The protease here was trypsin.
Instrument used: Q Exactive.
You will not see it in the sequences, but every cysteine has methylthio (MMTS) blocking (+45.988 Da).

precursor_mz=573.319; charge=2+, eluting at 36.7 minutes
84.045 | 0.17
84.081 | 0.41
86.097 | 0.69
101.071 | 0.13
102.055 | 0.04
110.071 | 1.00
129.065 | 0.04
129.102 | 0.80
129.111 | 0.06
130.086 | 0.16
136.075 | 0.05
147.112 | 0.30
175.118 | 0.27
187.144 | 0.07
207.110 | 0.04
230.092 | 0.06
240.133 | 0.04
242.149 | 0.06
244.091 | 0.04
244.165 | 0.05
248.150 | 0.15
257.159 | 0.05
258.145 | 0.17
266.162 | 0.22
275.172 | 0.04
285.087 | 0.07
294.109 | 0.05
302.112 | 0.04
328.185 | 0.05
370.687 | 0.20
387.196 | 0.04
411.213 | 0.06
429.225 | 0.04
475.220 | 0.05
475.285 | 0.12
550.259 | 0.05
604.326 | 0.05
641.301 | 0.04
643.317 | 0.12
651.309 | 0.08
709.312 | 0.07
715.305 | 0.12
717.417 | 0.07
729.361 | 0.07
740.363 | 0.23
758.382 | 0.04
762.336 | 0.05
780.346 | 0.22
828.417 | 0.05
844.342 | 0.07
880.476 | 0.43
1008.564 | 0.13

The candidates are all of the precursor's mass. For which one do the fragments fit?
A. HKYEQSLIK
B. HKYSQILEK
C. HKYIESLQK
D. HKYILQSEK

C, which is HKYIESLQK.

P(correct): 0.99
Fragment matches:
84.045,immonium E-H2O
84.081,immonium K-NH3
86.097,immonium L/I
101.071,immonium Q
102.055,immonium E
110.071,immonium H
129.102,y1-H2O
130.086,y1-NH3
136.075,immonium Y
147.112,y1
242.149,int. LQ
248.150,b2-H2O
257.159,y2-H2O
258.145,y2-NH3
266.162,b2
275.172,y2
370.687,b6-H2O++
411.213,b3-H2O
429.225,b3
475.285,y4
604.326,y5
717.417,y6
740.363,b6-H2O
758.382,b6
880.476,y7
1008.564,y8